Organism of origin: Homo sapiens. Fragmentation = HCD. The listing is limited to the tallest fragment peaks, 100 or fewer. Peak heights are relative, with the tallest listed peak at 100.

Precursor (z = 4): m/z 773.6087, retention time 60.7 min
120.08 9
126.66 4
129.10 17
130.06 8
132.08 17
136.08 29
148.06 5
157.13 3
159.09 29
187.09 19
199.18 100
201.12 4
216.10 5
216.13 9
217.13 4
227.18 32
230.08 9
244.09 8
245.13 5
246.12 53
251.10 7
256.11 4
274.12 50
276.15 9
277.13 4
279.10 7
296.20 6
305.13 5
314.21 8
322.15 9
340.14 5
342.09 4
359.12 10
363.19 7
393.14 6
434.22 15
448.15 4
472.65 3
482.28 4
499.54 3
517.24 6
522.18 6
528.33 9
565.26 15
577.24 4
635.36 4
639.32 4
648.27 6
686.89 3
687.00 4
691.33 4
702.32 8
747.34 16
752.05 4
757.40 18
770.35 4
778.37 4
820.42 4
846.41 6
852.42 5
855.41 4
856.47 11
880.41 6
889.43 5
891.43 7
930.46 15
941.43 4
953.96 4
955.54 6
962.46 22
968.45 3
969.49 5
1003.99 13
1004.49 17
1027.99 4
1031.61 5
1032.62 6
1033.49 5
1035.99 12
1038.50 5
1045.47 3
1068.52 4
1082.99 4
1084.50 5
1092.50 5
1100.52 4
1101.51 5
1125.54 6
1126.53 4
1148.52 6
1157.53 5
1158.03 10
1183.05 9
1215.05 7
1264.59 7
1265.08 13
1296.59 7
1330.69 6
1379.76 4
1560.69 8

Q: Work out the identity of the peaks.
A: imm F at 120.08, imm Y at 136.08, y1 at 148.06, imm W at 159.09, a2 at 199.18, b2 at 227.18, y2 at 276.15, b3-H2O at 296.20, b3 at 314.21, int. AHM at 340.14, int. DNE at 359.12, y3 at 363.19, int. YDN at 393.14, y4 at 434.22, b4-H2O at 482.28, y9 2+ at 517.24, int. YDNE at 522.18, y5 at 565.26, y6 at 702.32, y15 2+ at 852.42, y17-CH4SO 2+ at 930.46, y17 2+ at 962.46, y9-CH4SO at 969.49, y18-CH4SO 2+ at 1003.99, y18-CH4SO 2+ isotope at 1004.49, y9 at 1033.49, y18 2+ at 1035.99, y19-CH4SO 2+ at 1068.52, y10-CH4SO at 1084.50, y19 2+ at 1100.52, y20 2+ at 1157.53, y20 2+ isotope at 1158.03, y21-CH4SO 2+ at 1183.05, y21 2+ at 1215.05, y22 2+ at 1296.59

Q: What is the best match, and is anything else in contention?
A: LISWYDNEFGYSNRVVDLM(+15.99)AHMASKE (90%)

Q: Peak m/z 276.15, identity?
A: mz=276.15; ion=y2; description=the last 2 residues (KE), charge 1+

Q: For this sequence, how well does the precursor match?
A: The calculated m/z equals 773.6127; accordingly, the error equals -5.1 ppm.

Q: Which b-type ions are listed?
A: b2 and b3.

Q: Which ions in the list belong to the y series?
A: y1, y2, y3, y4, y5, y6, y9, y15, y17, y18, y19, y20, y21 and y22.